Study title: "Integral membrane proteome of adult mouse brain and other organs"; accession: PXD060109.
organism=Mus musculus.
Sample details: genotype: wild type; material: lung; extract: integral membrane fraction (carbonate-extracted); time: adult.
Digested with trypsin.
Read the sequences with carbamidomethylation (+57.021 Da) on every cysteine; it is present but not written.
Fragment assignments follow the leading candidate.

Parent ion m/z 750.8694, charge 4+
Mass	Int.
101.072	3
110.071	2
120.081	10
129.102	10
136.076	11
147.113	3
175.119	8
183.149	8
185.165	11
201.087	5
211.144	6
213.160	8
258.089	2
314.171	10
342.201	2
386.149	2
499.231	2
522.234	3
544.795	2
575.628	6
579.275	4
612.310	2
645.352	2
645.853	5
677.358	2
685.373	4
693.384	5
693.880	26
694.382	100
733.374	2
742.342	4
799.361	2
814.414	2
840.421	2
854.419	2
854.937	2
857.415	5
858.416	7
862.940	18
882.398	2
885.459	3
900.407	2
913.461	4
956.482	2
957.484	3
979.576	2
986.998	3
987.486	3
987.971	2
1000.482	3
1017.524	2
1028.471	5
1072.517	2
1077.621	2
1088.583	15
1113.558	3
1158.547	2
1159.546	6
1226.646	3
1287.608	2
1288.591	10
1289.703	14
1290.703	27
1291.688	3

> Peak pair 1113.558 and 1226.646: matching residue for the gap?
Here the gap is 113.088, a match for leucine or isoleucine (L/I) with its residue mass of 113.084.

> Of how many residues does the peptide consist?
It has 26 residues.

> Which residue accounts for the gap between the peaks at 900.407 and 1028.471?
The residue mass of glutamine (Q) is 128.059, which matches the gap of 128.064.

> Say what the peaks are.
y1 (147.113), y6 (677.358), y8 (885.459), y9 (1000.482), y10 (1113.558), y11 (1226.646), y14^2 (814.414), y15^2 (862.940), y15^3 (575.628), y16^2 (913.461), y17^2 (986.998), b5 (579.275), b6 (742.342), b7 (799.361), b8 (900.407), b9 (1028.471), y1-18 (129.102), y15-17^2 (854.419), b8-18 (882.398), internal PCQ (386.149), internal PCQL (499.231), imm Q (101.072), imm H (110.071), imm F (120.081), imm Y (136.076)

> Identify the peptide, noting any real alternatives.
1. KYESAYGTQFTPCQLLLDHANNSSKK (99%)
Looks chimeric with: IVESDVGDSFYIR [z=2] - y1 (175.119), b2 (213.160), b3 (342.201), y7 (857.415), y8 (956.482), y10 (1158.547)